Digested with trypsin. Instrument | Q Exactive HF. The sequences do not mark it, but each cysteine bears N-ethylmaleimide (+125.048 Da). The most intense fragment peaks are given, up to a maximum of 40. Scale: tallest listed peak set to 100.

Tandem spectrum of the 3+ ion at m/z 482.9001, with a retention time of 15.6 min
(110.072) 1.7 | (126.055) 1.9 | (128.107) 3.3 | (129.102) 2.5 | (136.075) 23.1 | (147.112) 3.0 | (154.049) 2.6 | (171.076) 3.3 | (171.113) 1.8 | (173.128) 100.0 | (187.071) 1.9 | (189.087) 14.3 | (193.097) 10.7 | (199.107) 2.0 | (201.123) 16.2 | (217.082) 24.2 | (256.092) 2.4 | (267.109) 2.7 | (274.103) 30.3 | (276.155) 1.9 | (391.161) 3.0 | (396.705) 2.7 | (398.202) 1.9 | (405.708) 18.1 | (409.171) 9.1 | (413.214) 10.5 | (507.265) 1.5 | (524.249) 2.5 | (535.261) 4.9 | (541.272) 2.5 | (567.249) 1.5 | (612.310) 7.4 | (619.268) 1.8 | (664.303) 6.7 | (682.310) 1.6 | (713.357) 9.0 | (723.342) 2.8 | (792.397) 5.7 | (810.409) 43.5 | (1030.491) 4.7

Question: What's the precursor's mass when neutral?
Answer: The calculation (m/z − 1.00728) × 3 returns 1445.678 Da.

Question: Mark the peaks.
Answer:
m/z 110.072: imm H
m/z 129.102: y1-H2O
m/z 136.075: imm Y
m/z 147.112: y1
m/z 171.113: int(PT-CO)
m/z 173.128: a2
m/z 187.071: int(EG)
m/z 189.087: int(SE-CO)
m/z 199.107: int(PT)
m/z 201.123: b2
m/z 217.082: int(SE)
m/z 256.092: int(SEG-H2O)
m/z 267.109: int(HE)
m/z 274.103: int(SEG)
m/z 276.155: y2
m/z 396.705: y7-H2O 2+
m/z 398.202: int(PTAQ)
m/z 405.708: y7 2+
m/z 413.214: y3
m/z 524.249: y4-NH3
m/z 535.261: int(PTAQH)
m/z 541.272: y4
m/z 612.310: y5
m/z 619.268: b6-H2O
m/z 664.303: int(PTAQHE)
m/z 713.357: y6
m/z 792.397: y7-H2O
m/z 810.409: y7
m/z 1030.491: y9

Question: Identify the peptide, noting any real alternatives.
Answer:
  SLSEGYPTAQHEK [near certain, 99%]

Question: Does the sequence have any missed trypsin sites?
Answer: Count: 0.

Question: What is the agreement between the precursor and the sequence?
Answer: The calculated value is m/z 482.9002, and the resulting error is -0.1 ppm.

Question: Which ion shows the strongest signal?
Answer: The ion a2 accounts for m/z 173.128: the first 2 residues (SL), charge 1+, minus CO.

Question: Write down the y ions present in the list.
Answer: y1, y2, y3, y4, y5, y6, y7 and y9.